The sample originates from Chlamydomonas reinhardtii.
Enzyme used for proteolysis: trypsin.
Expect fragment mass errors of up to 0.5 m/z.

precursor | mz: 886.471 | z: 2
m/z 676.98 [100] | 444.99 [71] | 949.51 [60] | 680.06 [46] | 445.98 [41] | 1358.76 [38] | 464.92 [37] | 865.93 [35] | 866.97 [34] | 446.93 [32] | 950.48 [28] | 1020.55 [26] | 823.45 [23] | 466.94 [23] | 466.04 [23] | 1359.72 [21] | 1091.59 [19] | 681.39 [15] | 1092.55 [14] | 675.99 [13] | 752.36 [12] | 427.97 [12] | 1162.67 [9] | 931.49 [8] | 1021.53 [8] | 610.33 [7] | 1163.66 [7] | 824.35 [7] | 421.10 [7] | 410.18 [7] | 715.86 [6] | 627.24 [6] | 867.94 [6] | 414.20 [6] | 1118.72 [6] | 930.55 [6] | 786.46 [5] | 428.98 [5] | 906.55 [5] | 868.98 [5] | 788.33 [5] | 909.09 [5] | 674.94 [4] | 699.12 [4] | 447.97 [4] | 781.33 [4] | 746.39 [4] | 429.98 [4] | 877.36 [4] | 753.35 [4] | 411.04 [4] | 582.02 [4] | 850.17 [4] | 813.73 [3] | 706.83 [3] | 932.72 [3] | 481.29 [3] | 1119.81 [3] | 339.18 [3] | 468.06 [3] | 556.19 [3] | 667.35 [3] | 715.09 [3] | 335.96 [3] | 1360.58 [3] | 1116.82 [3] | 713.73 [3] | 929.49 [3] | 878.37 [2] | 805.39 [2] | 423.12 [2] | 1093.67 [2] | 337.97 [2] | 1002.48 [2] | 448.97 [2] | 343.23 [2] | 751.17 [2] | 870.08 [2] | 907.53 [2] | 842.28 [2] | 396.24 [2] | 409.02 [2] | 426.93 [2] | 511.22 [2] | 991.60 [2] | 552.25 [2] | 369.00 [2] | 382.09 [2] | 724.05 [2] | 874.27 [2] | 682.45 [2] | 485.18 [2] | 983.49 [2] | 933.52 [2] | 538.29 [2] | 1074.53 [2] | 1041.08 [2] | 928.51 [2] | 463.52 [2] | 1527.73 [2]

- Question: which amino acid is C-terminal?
  Lysine, K.

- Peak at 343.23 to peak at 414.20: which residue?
  The spacing of 70.97 matches alanine (A), whose residue mass is 71.04.

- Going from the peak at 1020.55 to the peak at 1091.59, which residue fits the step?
  Gap of 71.04 observed, consistent with residue mass 71.04 for alanine (A).

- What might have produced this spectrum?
  AEAAAPVAAAPATPHAEVK (99%)

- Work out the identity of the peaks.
  781.33 = y7 | 949.51 = y9 | 1020.55 = y10 | 1091.59 = y11 | 1162.67 = y12 | 1358.76 = y14 | 680.06 = y14^2+ | 786.46 = y17^2+ | 343.23 = b4 | 414.20 = b5 | 511.22 = b6 | 610.33 = b7 | 681.39 = b8 | 752.36 = b9 | 823.45 = b10 | 931.49 = y9-18 | 1002.48 = y10-18 | 805.39 = b10-18 | 682.45 = b8 M+1 | 753.35 = b9 M+1 | 824.35 = b10 M+1 | 950.48 = y9 M+1 | 1021.53 = y10 M+1 | 1163.66 = y12 M+1 | 1359.72 = y14 M+1